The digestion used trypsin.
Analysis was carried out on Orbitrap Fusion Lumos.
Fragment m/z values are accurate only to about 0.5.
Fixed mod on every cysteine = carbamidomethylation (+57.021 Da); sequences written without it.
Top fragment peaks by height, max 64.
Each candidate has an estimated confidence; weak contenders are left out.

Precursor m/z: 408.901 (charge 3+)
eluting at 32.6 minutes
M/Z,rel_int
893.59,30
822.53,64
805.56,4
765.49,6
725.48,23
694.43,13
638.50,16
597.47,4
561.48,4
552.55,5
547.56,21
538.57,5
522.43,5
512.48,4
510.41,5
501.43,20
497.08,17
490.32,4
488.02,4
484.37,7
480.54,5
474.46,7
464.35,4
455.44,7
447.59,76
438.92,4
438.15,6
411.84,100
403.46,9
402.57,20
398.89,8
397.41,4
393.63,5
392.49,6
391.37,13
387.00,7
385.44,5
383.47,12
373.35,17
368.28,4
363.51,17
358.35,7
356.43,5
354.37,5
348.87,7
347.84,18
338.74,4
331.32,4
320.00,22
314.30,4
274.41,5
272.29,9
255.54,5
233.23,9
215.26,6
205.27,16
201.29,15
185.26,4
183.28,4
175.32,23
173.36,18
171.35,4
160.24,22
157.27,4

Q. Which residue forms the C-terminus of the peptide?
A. Residue: lysine (K).

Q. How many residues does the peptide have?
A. Residues: 11.

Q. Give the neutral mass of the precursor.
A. 1223.681 Da, from (m/z − 1.00728) × 3.

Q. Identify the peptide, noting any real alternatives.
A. MTVAPSHVVRK
Probability correct: 0.99

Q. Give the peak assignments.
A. 205.27 is a2; 215.26 is b2-H2O; 233.23 is b2; 314.30 is b3-H2O; 320.00 is y5++; 363.51 is y6++; 411.84 is y7++; 447.59 is y8++; 484.37 is y4-NH3; 497.08 is y9++; 501.43 is y4; 547.56 is y10++; 638.50 is y5; 725.48 is y6; 822.53 is y7; 893.59 is y8

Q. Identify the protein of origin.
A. Microtubule-associated protein RP/EB family member 3 isoform X1 (MAPRE3, A0ABM5F8L7), residues 175 to 185.